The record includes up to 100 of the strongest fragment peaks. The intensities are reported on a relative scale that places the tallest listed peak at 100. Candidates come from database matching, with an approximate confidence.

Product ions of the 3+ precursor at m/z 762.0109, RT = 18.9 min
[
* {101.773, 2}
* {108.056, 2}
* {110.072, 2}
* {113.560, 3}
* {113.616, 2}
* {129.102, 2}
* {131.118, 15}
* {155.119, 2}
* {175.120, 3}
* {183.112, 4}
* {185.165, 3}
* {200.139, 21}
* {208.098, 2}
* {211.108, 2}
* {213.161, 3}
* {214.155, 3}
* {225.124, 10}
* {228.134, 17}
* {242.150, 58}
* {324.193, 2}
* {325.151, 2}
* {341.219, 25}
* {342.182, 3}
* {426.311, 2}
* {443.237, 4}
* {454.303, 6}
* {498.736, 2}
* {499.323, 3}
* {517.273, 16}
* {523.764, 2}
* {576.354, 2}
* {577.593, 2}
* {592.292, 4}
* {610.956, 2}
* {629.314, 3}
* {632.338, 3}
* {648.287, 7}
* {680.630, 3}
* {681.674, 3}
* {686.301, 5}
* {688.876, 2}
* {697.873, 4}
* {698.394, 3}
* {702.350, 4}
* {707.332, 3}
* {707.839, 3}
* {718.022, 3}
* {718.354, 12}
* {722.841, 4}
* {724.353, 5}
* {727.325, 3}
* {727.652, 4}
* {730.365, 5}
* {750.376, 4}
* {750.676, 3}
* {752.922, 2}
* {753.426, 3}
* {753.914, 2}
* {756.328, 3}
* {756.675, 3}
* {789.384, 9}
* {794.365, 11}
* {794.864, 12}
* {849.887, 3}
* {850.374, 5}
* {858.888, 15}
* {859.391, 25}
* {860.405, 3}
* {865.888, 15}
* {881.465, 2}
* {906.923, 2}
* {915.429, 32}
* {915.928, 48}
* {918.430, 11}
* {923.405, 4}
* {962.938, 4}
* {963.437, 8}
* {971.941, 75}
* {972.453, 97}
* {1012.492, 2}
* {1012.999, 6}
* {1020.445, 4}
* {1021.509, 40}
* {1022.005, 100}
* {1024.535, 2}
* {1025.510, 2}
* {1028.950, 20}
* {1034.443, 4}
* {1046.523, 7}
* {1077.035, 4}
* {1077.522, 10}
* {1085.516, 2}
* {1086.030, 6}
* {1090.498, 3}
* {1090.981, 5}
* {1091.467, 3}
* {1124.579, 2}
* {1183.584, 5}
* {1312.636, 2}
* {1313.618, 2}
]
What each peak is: 175.120: y1+ +R, 443.237: y4+ +PNG, 629.314: y5+ +W, 730.365: y6+ +T, 859.391: y7+ +E, 722.841: y11++, 865.888: y14++ +GND, 923.405: y15++ +D, 971.941: y16++ +P, 648.287: y16+++, 1028.950: y17++ +N, 686.301: y17+++, 228.134: b2+ +NL, 342.182: b3+ +N, 498.736: b9++, 962.938: y16-H2O++, 1020.445: y17-NH3++, 211.108: b2-NH3+, 325.151: b3-NH3+, 200.139: a2+, 756.328: parent-NH3+++, 110.072: immonium H, 963.437: y16-H2O++ iso1
Interpretation: NLNPDGNDREYHETWPNGR
Reliability: 99%
Modified residues: none
Calculated mass: 2283.0053 Da
Matched intensity: 25%
Bonds covered: 11 of 18
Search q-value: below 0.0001
Protein: Peptidase M14 carboxypeptidase A (Celly_0132, F0RG07)
Protein positions: 191-209
Taxon: Cellulophaga lytica
Precursor neutral mass: 2283.011 Da
Residues whose order the peaks leave open: N1-L2, G6-D8, E10-H12, P16-G18

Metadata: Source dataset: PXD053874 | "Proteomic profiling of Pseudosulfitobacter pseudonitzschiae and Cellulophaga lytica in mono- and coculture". Species in the dataset: Cellulophaga lytica and Pseudosulfitobacter pseudonitzschiae. Sample conditions: material: cells from agar colonies; medium: RMAR agar (1.2% agar). Enzyme: trypsin. The fragmentation method was HCD, and the measurements were made on Orbitrap Exploris 480.